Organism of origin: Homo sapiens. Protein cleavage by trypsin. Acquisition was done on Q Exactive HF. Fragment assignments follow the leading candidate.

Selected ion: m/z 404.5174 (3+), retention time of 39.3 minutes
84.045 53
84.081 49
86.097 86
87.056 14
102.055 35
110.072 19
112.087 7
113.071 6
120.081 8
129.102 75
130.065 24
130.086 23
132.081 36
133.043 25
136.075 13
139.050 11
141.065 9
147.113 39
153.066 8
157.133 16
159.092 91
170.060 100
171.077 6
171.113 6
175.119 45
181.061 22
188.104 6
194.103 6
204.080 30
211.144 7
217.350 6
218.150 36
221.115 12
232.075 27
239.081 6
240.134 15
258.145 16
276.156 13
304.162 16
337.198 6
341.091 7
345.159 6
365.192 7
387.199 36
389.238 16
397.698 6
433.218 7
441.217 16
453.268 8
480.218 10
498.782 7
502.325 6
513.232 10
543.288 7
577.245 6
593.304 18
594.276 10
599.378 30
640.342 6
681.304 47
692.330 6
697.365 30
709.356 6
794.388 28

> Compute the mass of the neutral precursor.
A neutral mass of 1210.530 Da follows from (m/z − 1.00728) × 3.

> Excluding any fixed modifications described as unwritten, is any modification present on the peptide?
Yes. Reportable: carbamidomethylation on C2 and oxidation on H6.

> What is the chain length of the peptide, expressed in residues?
Its length is 9 residues.

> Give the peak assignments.
y(1) +R 175.119 | y(2) +E 304.162 | y(3) +H 441.217 | y(3) 2+ 221.115 | y(4) +H[Oxidation] 594.276 | y(5) +S 681.304 | y(6) +L 794.388 | y(6) 2+ 397.698 | y(7) 2+ +A 433.218 | y(8) 2+ +C[Carbamidomethyl] 513.232 | y(4)-NH3 577.245 | C[Carbamidomethyl]AL internal 345.159 | E-H2O immonium 84.045 | L/I immonium 86.097 | E immonium 102.055 | H immonium 110.072 | R-NH3 immonium 112.087 | C(cam) immonium 133.043 | W immonium 159.092

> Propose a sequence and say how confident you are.
WC[Carbamidomethyl]ALSH[Oxidation]HER
Chance of being right: 0.90

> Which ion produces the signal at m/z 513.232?
The ion observed at m/z 513.232 is y(8) 2+. It represents the last 8 residues (CALSHHER), charge 2+.

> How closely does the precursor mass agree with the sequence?
Computed m/z 404.5173, giving +0.2 ppm error.